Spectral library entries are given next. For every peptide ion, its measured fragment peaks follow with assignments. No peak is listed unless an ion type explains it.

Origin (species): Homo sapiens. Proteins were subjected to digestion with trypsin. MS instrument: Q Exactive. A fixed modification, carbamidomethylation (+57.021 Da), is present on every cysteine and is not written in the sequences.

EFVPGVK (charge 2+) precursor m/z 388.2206
  400.255   100 <y4>
  155.081   24 <internal PG>
  120.081   24 <immonium F>
  254.150   20 <internal VPG>
  129.102   17 <y1-18>
  303.203   16 <y3>
  147.113   15 <y1>
  249.123   14 <a2>
  499.323   13 <y5>
  200.631   11 <y4^2+>
  246.181   7 <y2>
  130.086   6 <y1-17>
  277.118   6 <b2>
  259.108   6 <b2-18>
  102.055   4 <a1>
  382.247   4 <y4-18>
  127.086   2 <internal PG-28>
  197.128   2 <internal VP>
Confidence in the match: 99%

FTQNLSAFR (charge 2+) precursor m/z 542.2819
  120.081   100 <immonium F>
  480.256   44 <y4>
  835.441   43 <y7>
  707.384   41 <y6>
  221.128   26 <a2>
  175.119   26 <y1>
  593.339   20 <y5>
  101.071   18 <immonium Q>
  818.420   16 <y7-17>
  393.224   16 <y3>
  409.220   11 <y7-18^2+>
  690.354   11 <y6-17>
Confidence in the match: 99%

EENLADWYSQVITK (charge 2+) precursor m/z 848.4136
  136.076   100 <immonium Y>
  355.125   48 <b3-18>
  373.135   24 <b3>
  1210.595   19 <y10>
  468.210   18 <b4-18>
  1139.551   17 <y9>
  129.102   16 <y1-18>
  147.112   15 <y1>
  101.071   9 <immonium Q>
  159.092   9 <immonium W>
  838.462   9 <y7>
  200.139   8 <internal NL-28>
  675.398   8 <y6>
  361.242   8 <y3>
  241.082   8 <b2-18>
  259.092   8 <b2>
  1024.543   7 <y8>
  248.161   7 <y2>
  228.133   7 <internal NL>
Confidence in the match: 99%

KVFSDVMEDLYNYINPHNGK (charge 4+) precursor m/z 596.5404
  136.076   100 <immonium Y>
  104.053   74 <immonium M>
  552.288   60 <y5>
  676.367   59 <b6>
  278.113   40 <internal YN>
  666.328   38 <y6>
  577.296   33 <b5>
  120.081   33 <immonium F>
  455.237   32 <y4>
  779.415   30 <y7>
  129.102   29 <y1-18>
  318.176   24 <y3>
  250.119   23 <internal YN-28>
  102.055   22 <immonium E>
  807.406   22 <b7>
  201.123   20 <internal DL-28>
  1051.473   19 <b9>
  245.076   19 <internal ED>
  1056.522   18 <y9>
  942.478   15 <y8>
  376.117   15 <internal MED>
  610.296   15 <y10^2+>
  233.094   14 <internal ME-28>
  261.089   13 <internal ME>
  449.199   13 <internal VFSD>
  229.118   11 <internal DL>
  441.177   10 <internal YNY>
  391.197   10 <internal LYN>
Confidence in the match: 99%

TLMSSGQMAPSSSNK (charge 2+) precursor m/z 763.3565
  619.304   100 <y6>
  187.144   79 <a2>
  215.139   68 <b2>
  690.340   28 <y7>
  1180.538   26 <y12>
  129.102   23 <y1-18>
  821.381   22 <y8>
  415.196   16 <b4-18>
  104.053   15 <immonium M>
  147.112   14 <y1>
  1006.443   13 <y10>
  1093.486   7 <y11>
  601.290   7 <y6-18>
  219.078   7 <internal MS>
  346.178   6 <b3>
  435.214   4 <y4>
Confidence in the match: 99%